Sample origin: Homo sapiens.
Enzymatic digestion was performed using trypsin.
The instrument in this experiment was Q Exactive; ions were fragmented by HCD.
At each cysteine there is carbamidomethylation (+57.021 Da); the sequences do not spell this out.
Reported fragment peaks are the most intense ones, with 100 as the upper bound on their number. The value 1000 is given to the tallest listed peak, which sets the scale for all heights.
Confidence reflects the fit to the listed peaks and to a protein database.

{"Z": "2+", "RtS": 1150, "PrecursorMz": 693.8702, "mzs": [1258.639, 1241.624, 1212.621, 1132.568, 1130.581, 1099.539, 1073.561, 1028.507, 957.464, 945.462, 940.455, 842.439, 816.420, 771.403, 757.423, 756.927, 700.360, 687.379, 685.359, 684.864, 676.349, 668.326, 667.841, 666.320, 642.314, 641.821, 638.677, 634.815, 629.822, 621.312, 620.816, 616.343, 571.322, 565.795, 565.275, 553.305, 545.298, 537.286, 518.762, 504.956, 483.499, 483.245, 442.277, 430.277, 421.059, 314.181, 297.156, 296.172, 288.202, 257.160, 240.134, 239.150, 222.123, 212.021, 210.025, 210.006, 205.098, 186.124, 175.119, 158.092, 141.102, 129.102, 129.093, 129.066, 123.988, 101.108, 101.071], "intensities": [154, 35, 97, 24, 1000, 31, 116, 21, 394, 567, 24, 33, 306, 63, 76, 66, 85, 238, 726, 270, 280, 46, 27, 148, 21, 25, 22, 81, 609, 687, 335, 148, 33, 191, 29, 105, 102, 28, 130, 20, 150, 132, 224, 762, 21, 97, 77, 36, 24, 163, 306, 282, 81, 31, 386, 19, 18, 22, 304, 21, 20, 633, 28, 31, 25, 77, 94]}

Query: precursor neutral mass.
The calculation (m/z − 1.00728) × 2 returns 1385.726 Da.

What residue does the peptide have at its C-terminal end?
Arginine, R.

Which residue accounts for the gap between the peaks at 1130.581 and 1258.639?
Spacing 128.058 -> glutamine (Q), residue mass 128.059.

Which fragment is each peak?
[(175.119, "y1"), (288.202, "y2"), (430.277, "y4"), (545.298, "y5"), (616.343, "y6"), (687.379, "y7"), (816.420, "y8"), (945.462, "y9"), (1073.561, "y10"), (537.286, "y10++"), (1130.581, "y11"), (565.795, "y11++"), (1258.639, "y12"), (629.822, "y12++"), (257.160, "b2"), (314.181, "b3"), (442.277, "b4"), (571.322, "b5"), (700.360, "b6"), (771.403, "b7"), (842.439, "b8"), (957.464, "b9"), (1028.507, "b10"), (1099.539, "b11"), (1212.621, "b12"), (158.092, "y1-NH3"), (1241.624, "y12-NH3"), (620.816, "y12-H2O++"), (621.312, "y12-NH3++"), (239.150, "b2-H2O"), (240.134, "b2-NH3"), (296.172, "b3-H2O"), (297.156, "b3-NH3"), (553.305, "b5-H2O"), (101.108, "a1"), (684.864, "precursor-H2O++"), (685.359, "precursor-NH3++"), (186.124, "internal GK"), (101.071, "imm Q")]

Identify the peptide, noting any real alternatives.
KQGKQ(+0.98)EAADAALR (secure)

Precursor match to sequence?
The calculated m/z comes out at 693.8704, for an error of -0.3 ppm.

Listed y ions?
y1, y2, y4, y5, y6, y7, y8, y9, y10, y11 and y12.

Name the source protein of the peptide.
Double-stranded RNA-specific adenosine deaminase (ADAR, P55265), residues 778 to 790.